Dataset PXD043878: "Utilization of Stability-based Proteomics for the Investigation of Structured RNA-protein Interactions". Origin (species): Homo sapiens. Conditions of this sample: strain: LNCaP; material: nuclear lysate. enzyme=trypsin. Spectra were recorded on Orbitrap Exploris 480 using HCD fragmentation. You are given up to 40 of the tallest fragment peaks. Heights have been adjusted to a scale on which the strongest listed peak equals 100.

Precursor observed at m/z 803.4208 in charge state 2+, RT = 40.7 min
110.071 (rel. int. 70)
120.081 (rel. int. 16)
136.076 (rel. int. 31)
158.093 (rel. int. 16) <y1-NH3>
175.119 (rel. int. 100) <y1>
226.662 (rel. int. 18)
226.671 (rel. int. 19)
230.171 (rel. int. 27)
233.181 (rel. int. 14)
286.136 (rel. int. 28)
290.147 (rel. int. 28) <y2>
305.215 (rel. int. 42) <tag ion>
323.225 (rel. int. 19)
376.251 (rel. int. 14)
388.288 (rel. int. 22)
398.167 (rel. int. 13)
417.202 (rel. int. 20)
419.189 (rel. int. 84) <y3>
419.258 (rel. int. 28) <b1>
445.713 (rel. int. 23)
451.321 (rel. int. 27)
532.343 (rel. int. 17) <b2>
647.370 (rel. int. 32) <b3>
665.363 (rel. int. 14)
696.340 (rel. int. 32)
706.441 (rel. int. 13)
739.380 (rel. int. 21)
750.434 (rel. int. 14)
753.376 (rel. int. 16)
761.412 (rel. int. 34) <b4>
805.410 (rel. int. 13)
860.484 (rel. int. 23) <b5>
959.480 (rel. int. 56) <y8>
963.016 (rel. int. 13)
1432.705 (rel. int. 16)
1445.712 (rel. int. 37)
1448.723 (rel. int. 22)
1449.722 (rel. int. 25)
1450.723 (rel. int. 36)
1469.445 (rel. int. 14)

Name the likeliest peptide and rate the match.
* (+304.21)-NIDNVVLDEDR | 0.99